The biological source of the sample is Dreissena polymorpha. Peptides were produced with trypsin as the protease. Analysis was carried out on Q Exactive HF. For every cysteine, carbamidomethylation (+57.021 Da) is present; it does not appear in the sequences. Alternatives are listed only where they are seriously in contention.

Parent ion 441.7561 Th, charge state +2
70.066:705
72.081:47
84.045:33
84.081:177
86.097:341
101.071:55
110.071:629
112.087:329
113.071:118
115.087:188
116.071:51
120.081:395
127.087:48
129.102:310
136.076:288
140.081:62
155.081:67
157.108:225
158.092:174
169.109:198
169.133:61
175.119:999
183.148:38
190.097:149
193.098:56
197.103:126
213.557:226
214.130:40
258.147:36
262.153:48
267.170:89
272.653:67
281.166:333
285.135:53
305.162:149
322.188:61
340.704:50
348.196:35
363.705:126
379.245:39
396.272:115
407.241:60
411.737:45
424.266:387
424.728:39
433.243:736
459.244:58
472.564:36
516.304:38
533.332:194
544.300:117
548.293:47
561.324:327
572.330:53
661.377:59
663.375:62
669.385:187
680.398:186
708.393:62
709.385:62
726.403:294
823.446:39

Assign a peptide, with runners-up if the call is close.
RGPLHFR [very high, 99%]

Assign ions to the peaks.
70.066 -> imm. P, 86.097 -> imm. L/I, 110.071 -> imm. H, 112.087 -> imm. R-17, 120.081 -> imm. F, 127.087 -> internal-GP-28, 155.081 -> internal-GP, 157.108 -> y1-18, 158.092 -> y1-17, 175.119 -> y1, 197.103 -> b2-17, 214.130 -> b2, 272.653 -> b5-17^2, 281.166 -> b5^2, 285.135 -> internal-HF, 305.162 -> y2-17, 322.188 -> y2, 363.705 -> y6^2, 396.272 -> a4, 407.241 -> b4-17, 424.266 -> b4, 433.243 -> precursor-17^2, 459.244 -> y3, 533.332 -> a5, 544.300 -> b5-17, 561.324 -> b5, 572.330 -> y4, 669.385 -> y5, 680.398 -> a6, 708.393 -> b6, 726.403 -> y6